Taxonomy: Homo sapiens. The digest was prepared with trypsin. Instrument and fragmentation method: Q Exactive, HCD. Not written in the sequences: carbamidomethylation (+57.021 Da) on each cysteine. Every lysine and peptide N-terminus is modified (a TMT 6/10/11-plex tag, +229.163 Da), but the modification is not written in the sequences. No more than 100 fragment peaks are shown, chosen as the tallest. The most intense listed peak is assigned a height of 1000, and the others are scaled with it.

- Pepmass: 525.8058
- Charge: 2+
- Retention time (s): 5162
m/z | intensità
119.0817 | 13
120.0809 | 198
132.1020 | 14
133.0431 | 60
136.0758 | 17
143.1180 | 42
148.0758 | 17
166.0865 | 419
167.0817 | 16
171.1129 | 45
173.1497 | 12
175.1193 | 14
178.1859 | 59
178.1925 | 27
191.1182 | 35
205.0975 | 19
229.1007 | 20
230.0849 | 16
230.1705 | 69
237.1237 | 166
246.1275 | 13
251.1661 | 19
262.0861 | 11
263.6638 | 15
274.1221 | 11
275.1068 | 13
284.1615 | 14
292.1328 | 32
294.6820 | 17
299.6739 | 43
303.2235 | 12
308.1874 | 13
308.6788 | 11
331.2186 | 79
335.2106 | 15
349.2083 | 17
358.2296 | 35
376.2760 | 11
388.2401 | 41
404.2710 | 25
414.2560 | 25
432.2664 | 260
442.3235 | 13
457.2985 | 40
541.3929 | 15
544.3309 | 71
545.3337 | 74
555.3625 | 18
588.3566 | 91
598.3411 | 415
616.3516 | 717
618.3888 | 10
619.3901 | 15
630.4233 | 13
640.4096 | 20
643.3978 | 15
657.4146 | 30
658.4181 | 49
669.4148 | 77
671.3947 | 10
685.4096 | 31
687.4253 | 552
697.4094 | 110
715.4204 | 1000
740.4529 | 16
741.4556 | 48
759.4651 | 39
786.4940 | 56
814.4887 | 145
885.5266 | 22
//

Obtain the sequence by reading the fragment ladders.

In neutral form, the 2+ precursor at m/z 525.8058 has a mass of 1049.597 Da.

b series | from N-terminus | start H+ (1.007):
b1 331.2186: +330.2113 = T with the terminal +229.16
b2 432.2664: +101.0478 = T
b4 616.3516: +184.0852 = a gap that may be P + S (this step gives no order)
b5 715.4204: +99.0688 = V
b6 814.4887: +99.0683 = V
b7 885.5266: +71.0379 = A
The last b ion falls 147.07 short of MH+ minus water, which corresponds to F

That gives TT[gap 184.0852]VVAF; these steps do not settle the rest.

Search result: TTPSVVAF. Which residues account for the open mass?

184.0852 = PS (calculated 184.085)
Whole peptide: calculated 1049.596 Da, measured 1049.597.

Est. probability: 0.99
Fragment matches: {"immonium F": 120.0809, "int. VA-CO": 143.1180, "y1-H2O": 148.0758, "y1": 166.0865, "int. VA": 171.1129, "intact tag": 230.1705, "y2": 237.1237, "int. PSV": 284.1615, "a1": 303.2235, "b1": 331.2186, "a2": 404.2710, "b2-H2O": 414.2560, "b2": 432.2664, "a4": 588.3566, "b4-H2O": 598.3411, "b4": 616.3516, "a5": 687.4253, "b5-H2O": 697.4094, "b5": 715.4204, "a6": 786.4940, "b6": 814.4887, "b7": 885.5266}